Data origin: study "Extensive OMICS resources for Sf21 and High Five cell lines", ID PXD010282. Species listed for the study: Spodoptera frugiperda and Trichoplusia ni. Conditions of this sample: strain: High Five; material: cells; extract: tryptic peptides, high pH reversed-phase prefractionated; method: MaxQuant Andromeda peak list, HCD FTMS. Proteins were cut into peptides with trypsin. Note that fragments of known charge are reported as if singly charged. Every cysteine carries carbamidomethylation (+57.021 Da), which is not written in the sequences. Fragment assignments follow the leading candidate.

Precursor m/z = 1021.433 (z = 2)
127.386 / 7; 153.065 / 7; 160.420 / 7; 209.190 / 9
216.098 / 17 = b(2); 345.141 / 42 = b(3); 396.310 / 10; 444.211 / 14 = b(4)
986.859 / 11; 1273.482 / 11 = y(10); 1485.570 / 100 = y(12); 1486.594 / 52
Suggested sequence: TNEVLPDCEAYEAQCSR
Est. probability: 90%
Mods: only the fixed ones | Formula: C82H128N24O33S2 | Monoisotopic mass: 2040.8517 Da | Bond coverage: 5 of 16 | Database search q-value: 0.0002 | Protein: Hemolin (LOC113507179, A0A7E5WY89) | Location: 2521-2537 | Measured neutral mass: 2040.851 Da | Residues whose order the peaks leave open: T1-N2, P6-D7, C8-R17